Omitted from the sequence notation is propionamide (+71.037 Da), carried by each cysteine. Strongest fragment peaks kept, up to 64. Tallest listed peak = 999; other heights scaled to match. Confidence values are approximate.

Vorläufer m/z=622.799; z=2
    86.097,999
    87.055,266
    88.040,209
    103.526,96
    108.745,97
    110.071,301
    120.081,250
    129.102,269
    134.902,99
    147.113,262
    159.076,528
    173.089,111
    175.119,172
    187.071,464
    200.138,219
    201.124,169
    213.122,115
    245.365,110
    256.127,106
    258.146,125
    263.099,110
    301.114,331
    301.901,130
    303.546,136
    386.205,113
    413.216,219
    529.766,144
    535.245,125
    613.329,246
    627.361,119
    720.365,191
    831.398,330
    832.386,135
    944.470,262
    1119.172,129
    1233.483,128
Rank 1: DANLW[Dioxidation]SLHEK
How sure: 0.90
Molecular formula: C54H81N15O19; Matched intensity: 67%; Backbone bonds with an ion: 6 of 9; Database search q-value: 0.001; Taxon: Bos taurus; Order not fixed by the main ion series: D1-A2, S6-L7, H8-E9
Ion assignments:
imm(L/I) 86.097
a2 159.076
b2 187.071
b3 301.114
y6 831.398
imm(H) 110.071
y1-H2O 129.102
imm(N) 87.055
y1 147.113
y7 944.470
y5 613.329
y3 413.216
a1 88.040
internal SL 201.124
y8++ 529.766
b7 832.386
y2-H2O 258.146

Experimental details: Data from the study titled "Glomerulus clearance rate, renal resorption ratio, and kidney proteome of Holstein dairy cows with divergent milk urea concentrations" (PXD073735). The analysed material came from Bos taurus. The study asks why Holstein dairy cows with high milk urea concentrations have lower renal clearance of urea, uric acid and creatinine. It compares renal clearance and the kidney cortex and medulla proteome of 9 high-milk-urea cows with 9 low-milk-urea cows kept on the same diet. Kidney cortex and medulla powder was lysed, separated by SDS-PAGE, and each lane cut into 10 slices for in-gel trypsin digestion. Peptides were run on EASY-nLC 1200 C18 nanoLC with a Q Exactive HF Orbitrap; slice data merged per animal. The sample: strain: German Holstein; material: kidney cortex and medulla; medium: total mixed ration, 15% crude protein. The proteins had been digested by trypsin. Recorded on Q Exactive HF.